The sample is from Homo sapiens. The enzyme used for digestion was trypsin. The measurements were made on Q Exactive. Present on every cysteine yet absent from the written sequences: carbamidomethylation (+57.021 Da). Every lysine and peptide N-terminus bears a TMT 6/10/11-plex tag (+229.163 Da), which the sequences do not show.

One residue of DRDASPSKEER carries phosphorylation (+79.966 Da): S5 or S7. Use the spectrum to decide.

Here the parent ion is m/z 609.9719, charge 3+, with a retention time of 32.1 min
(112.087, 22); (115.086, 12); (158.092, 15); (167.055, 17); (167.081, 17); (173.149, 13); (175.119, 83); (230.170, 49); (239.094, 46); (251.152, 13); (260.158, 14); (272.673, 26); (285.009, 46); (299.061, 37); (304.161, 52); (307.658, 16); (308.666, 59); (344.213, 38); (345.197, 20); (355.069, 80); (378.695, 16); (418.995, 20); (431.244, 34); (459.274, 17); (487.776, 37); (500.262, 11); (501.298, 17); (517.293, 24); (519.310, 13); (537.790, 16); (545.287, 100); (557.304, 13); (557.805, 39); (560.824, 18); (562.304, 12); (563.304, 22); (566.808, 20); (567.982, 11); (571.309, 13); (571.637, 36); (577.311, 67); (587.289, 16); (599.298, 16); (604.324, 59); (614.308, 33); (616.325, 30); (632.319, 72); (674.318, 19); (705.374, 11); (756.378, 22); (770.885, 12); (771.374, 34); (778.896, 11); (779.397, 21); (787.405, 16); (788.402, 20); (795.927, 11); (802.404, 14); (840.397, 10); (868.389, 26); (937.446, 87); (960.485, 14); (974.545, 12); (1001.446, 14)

The location is S5: DRDAS[Phospho]PSKEER. On the basis of y6^2 at 487.776 and y6 at 974.545, the site that fits is S5, not S7.

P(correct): 99%
Explained peaks:
112.09,imm. R-NH3
158.09,y1-NH3
175.12,y1
230.17,cleaved tag
251.15,b2^2
304.16,y2
308.67,b3^2
345.20,b1
378.70,b5-H3PO4^2
487.78,y6^2
501.30,b2
557.81,y8-H3PO4^2
577.31,prec-H3PO4^3
599.30,b3-NH3
616.33,b3
756.38,b5-H3PO4
974.55,y6